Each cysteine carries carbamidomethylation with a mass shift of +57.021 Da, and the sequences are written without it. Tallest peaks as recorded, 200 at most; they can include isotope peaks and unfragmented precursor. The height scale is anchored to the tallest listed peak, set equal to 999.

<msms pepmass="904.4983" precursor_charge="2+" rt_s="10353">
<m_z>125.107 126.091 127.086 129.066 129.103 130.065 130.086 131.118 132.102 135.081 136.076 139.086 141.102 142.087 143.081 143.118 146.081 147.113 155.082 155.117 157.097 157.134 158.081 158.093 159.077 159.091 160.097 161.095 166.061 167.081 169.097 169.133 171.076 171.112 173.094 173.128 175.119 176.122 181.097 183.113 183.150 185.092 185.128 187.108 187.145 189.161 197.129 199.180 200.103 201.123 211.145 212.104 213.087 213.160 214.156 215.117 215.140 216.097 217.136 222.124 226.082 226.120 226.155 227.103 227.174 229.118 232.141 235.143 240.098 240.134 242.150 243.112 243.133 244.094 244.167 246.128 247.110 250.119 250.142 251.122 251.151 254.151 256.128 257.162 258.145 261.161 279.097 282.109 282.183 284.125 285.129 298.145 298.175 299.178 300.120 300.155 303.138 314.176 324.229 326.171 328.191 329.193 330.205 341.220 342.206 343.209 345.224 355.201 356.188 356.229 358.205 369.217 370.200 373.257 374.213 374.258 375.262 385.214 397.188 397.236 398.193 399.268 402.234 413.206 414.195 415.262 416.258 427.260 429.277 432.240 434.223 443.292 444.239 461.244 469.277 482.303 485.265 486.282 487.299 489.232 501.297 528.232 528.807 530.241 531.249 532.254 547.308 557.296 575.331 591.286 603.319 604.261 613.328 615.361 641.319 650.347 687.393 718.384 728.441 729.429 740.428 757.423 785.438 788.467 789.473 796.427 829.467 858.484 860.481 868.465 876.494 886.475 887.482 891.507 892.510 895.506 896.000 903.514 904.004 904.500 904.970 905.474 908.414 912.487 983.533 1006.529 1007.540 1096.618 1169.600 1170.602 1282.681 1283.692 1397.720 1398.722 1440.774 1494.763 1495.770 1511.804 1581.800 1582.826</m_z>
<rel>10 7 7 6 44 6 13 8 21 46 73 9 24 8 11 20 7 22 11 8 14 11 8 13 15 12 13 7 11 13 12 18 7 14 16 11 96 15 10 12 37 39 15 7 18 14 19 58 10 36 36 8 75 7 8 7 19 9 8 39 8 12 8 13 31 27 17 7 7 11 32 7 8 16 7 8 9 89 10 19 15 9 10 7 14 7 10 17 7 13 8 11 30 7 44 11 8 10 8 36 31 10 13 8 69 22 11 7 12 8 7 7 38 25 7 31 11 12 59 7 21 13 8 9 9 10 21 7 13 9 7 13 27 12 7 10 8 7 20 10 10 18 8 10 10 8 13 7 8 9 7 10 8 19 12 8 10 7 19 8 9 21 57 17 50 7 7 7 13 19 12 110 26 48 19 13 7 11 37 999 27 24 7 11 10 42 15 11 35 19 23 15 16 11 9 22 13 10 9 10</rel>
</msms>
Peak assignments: 175.119 [y1+], 136.076 [imm Y], 199.180 [a2+], 891.507 [y8+], 300.120 [int(SPD)], 1006.529 [y9+], 326.171 [int(PDL)], 1169.600 [y10+], 242.150 [int(AIG)], 227.174 [b2+], 298.175 [int(LSP)], 1282.681 [y11+], 1494.763 [y13+], 416.258 [y4+], 487.299 [y5+], 892.510 [y8+ M+1], 728.441 [y7+], 615.361 [y6+], 1170.602 [y10+ M+1], 282.109 [int(SPD-H2O)], 232.141 [y2+], 1397.720 [y12+], 176.122 [y1+ M+1], 1283.692 [y11+ M+1], 1007.540 [y9+ M+1], 158.093 [y1-NH3+], 1495.770 [y13+ M+1], 1398.722 [y12+ M+1], 345.224 [y3+], 489.232 [int(PDLY)], 604.261 [int(PDLYD)], 1581.800 [y14+], 413.206 [int(LSPD)], 215.117 [y2-NH3+], 299.178 [int(LSP) M+1]
Matches:
1. LLSPDLYDYLQAAIGR - 0.90
Mods: none
Intensity explained: 20%
Bond coverage: 14 of 15
Source protein: Uncharacterized protein (CHLRE_07g342200v5, A8ITN7)
Position in protein: 344-359

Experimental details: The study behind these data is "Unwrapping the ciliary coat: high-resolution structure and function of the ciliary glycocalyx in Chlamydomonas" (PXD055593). Taxonomy: Chlamydomonas reinhardtii. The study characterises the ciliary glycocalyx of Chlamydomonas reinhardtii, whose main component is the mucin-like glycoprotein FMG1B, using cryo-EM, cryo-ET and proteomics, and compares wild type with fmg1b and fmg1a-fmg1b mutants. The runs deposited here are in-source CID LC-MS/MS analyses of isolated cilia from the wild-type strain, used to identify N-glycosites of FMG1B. Conditions of this sample: strain: M32; genotype: wild type; material: isolated cilia. Proteolysis was carried out with trypsin. Note that the data were acquired on Q Exactive HF with HCD fragmentation.